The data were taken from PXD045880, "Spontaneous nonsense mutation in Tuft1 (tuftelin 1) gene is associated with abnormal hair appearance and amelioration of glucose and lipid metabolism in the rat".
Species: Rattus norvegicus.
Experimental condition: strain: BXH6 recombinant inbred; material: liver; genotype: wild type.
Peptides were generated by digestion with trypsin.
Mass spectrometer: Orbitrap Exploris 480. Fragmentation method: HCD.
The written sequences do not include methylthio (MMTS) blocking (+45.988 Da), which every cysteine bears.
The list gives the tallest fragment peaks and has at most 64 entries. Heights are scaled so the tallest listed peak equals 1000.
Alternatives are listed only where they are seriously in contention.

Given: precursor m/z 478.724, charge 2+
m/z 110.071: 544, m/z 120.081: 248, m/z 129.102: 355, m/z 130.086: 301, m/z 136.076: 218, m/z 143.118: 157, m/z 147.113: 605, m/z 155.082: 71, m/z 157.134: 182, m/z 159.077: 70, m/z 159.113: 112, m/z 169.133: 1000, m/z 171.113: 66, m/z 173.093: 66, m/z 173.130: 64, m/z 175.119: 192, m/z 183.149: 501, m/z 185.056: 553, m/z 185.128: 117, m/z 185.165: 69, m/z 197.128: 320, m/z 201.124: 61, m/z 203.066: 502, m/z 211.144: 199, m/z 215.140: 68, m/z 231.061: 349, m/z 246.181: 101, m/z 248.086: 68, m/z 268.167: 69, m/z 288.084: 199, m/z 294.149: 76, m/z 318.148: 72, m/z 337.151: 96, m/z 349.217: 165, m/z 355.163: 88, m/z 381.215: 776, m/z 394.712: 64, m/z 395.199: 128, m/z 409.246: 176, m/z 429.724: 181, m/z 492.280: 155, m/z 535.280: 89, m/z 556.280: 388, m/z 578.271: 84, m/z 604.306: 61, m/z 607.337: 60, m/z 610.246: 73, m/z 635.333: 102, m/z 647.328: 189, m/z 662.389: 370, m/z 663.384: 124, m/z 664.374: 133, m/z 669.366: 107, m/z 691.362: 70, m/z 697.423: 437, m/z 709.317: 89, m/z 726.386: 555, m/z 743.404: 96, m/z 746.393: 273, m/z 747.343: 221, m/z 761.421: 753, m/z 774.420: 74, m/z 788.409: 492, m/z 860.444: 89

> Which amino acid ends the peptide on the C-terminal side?
Lysine, written K.

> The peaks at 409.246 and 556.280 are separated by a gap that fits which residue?
Peak-to-peak difference 147.034; matches methionine (M) with oxidation, residue mass 147.035.

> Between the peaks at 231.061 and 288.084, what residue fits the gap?
The match is glycine (G): gap 57.023, residue mass 57.021.

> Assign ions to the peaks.
129.102 is y1-H2O, 130.086 is y1-NH3, 136.076 is imm Y, 147.113 is y1, 203.066 is a2, 231.061 is b2, 246.181 is y2, 288.084 is b3, 318.148 is int(GLM(ox)), 409.246 is y3, 492.280 is y4-CH4SO, 556.280 is y4, 662.389 is y6-CH4SO, 669.366 is y5, 726.386 is y6

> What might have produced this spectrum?
DDGLM(ox)YVK [99%]

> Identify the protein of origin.
Arylacetamide deacetylase (Aadac, Q9QZH8), residues 346 to 353.

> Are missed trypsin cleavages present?
There are none.